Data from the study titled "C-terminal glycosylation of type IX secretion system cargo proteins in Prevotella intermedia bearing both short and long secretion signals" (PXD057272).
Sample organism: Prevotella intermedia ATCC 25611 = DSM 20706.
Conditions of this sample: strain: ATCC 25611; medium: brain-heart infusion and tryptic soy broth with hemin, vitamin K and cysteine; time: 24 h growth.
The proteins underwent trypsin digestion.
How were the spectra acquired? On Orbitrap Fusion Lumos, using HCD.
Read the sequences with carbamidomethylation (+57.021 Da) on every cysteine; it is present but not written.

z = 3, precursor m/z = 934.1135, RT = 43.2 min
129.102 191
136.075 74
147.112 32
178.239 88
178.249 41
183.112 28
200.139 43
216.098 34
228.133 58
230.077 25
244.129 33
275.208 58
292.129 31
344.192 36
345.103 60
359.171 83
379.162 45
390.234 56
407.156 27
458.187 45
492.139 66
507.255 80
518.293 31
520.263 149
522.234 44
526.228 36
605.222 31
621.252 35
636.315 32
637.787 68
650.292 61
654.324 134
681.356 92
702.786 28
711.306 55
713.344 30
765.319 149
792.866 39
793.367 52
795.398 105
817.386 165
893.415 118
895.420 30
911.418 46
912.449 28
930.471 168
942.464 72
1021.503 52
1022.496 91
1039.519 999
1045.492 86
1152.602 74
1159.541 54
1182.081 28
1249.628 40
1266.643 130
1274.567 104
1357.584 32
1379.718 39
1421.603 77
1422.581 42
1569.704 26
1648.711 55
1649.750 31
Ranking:
- KSQYFYIDNDM[+15.9949]INIPFNYQDKK, 0.99
Mods: oxidation on M11; Theoretical neutral mass: 2799.3214 Da; Intensity explained: 84%; Bond coverage: 19 of 21; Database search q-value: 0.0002; Observed mass: 2799.319 Da
Fragment matches: y1 +K (147.11), y2 +K (275.21), y3 +D (390.23), y4 +Q (518.29), y5 +Y (681.36), y6 +N (795.40), y7 +F (942.46), y8 +P (1039.52), y8^2 (520.26), y9 +I (1152.60), y10 +N (1266.64), y11 +I (1379.72), b3 +KSQ (344.19), b4 +Y (507.26), b5 +F (654.32), b6 +Y (817.39), b7 +I (930.47), b8 +D (1045.49), b9 +N (1159.54), b10 +D (1274.57), b10^2 (637.79), b11 +M[+15.9949] (1421.60), b11^2 (711.31), y1-18 (129.10), y8-18 (1021.50), y8-17 (1022.50), y10-17 (1249.63), b5-18 (636.32), b11-17^2 (702.79), internal IN-28 (200.14), internal SQ (216.10), internal IN (228.13), internal DN (230.08), internal DK (244.13), internal QY (292.13), internal DND (345.10), internal PFN (359.17), internal SQY (379.16), internal YQD (407.16), internal IDND (458.19), internal DNDM[+15.9949] (492.14), internal PFNY (522.23), internal SQYF (526.23), internal PFNYQ (650.29), internal PFNYQD (765.32), Y immonium (136.08)